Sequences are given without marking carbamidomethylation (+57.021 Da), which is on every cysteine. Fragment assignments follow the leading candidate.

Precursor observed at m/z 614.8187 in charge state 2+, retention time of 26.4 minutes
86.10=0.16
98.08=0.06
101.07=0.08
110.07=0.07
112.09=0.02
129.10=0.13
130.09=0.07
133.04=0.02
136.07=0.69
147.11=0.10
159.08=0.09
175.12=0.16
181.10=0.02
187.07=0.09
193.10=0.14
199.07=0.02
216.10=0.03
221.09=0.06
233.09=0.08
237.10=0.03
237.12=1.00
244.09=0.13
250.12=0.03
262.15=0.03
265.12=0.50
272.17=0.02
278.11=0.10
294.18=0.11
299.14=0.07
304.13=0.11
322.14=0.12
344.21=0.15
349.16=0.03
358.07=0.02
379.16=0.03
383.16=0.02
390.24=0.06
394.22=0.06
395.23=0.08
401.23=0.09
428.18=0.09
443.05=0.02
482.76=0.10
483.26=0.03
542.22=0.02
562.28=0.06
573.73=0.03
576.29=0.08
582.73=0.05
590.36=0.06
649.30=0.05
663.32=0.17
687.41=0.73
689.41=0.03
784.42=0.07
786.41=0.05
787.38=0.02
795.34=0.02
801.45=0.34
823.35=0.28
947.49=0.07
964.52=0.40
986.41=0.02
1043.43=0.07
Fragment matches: [(86.10, "L/I immonium"), (112.09, "R-NH3 immonium"), (136.07, "Y immonium"), (175.12, "y1"), (237.12, "a2"), (250.12, "internal YN-CO"), (262.15, "y2"), (265.12, "b2"), (278.11, "internal YN"), (344.21, "y6++"), (390.24, "y3"), (401.23, "y7++"), (428.18, "b3"), (482.76, "y8++"), (542.22, "b4"), (590.36, "y5"), (687.41, "y6"), (784.42, "y7-NH3"), (801.45, "y7"), (947.49, "y8-NH3"), (964.52, "y8")]
Interpretation: TYYNPSLKSR (99%)
Mods: none | Formula: C55H85N15O17 | Monoisotopic mass: 1227.6248 Da | Neutral mass: 1227.623 Da | Residues the ladder does not order: T1-Y2, S6-L7

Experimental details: The sample analysed here came from Homo sapiens. Sample conditions: material: serum antibodies; extract: desmoglein affinity-purified (bound) fraction; method: LC-MS/MS, Q Exactive Plus. Tandem mass spectra were obtained by HCD.